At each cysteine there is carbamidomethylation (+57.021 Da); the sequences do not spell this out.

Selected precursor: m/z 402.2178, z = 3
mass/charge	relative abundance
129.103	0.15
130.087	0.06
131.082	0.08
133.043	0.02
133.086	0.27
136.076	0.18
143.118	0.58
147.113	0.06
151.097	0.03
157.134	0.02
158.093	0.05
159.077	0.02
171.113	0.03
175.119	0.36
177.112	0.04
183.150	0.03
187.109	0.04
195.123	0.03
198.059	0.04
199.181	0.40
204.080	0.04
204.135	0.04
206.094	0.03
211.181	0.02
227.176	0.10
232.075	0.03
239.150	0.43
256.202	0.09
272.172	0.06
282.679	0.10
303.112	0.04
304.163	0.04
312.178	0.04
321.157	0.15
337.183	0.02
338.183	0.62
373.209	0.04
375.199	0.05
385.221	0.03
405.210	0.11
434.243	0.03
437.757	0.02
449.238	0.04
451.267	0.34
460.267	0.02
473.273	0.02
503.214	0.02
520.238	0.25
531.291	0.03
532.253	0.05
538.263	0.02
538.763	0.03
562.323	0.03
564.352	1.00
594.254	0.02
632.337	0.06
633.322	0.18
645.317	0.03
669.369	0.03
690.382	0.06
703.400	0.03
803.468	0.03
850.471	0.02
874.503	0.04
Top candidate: VCAALQLHHR (confidence 0.90)
Mods: only the fixed ones
Formula: C51H85N19O13S
Matched intensity: 11%
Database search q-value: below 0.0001
Protein: PAT complex subunit CCDC47 (101738481, A0A8R1WK87)
Protein positions: 307-316
Observed mass: 1203.632 Da
Interpreted peaks:
y1: 175.119
y5: 690.382
y1-NH3: 158.093
y3: 449.238
y7: 874.503
y2: 312.178
y4: 562.323
y6: 803.468
imm C(cam): 133.043
y7++: 437.757
y8++: 473.273
y5-NH3++: 337.183

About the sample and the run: In terms of species, the sample is from Bombyx mori. Experimental condition: material: whole animal; time: pupa, day 3 post-pupation; stage: pupa. Proteolytic enzyme: trypsin. Recorded with HCD fragmentation (instrument: Orbitrap Exploris 480).